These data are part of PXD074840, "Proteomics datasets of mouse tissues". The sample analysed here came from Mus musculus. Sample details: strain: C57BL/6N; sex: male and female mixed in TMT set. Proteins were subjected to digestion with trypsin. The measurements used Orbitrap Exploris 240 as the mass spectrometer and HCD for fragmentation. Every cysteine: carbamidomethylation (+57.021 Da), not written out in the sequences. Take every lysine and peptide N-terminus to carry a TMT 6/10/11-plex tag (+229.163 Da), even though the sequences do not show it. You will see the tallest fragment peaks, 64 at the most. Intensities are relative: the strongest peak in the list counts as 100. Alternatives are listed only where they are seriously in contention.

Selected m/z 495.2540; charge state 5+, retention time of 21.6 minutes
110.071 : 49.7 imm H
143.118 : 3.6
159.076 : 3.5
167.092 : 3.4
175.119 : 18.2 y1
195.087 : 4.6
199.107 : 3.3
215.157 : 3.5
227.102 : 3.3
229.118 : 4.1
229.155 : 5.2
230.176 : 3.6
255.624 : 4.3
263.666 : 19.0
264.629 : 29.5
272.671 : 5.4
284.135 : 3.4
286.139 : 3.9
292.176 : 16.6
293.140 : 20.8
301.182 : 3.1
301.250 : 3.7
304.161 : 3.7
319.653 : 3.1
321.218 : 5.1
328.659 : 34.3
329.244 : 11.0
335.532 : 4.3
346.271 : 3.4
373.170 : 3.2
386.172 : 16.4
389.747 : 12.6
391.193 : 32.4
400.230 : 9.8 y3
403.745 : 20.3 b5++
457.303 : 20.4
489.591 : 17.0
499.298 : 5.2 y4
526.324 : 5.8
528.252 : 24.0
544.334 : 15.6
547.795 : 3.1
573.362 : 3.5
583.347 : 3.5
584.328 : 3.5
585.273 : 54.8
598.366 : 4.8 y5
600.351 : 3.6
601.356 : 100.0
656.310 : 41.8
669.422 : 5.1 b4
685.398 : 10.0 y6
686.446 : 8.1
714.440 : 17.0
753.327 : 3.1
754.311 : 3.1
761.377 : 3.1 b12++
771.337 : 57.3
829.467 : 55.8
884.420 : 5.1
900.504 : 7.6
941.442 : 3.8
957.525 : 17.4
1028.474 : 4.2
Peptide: RSPVHPESSEGEEHSVVPQR
Estimated confidence: fairly confident, 90%
Molecular formula: C101[13C]4H167N32[15N]O36; Precursor mass error: -0.8 ppm; Backbone bonds with an ion: 8 of 19; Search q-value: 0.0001; From protein: Filaggrin-2 (Flg2, Q2VIS4); Species: Mus musculus; Observed mass: 2471.234 Da; Stretches of unproven order: R1-V4, P6-E12, E13-H14, P18-Q19
Looks chimeric with: VQSGLDAGHSER, charge 3, m/z 495.60; its peaks: 304.161 = y2 | 391.193 = y3 | 528.252 = y4 | 585.273 = y5 | 656.310 = y6 | 771.337 = y7 | 884.420 = y8 | 941.442 = y9 | 1028.474 = y10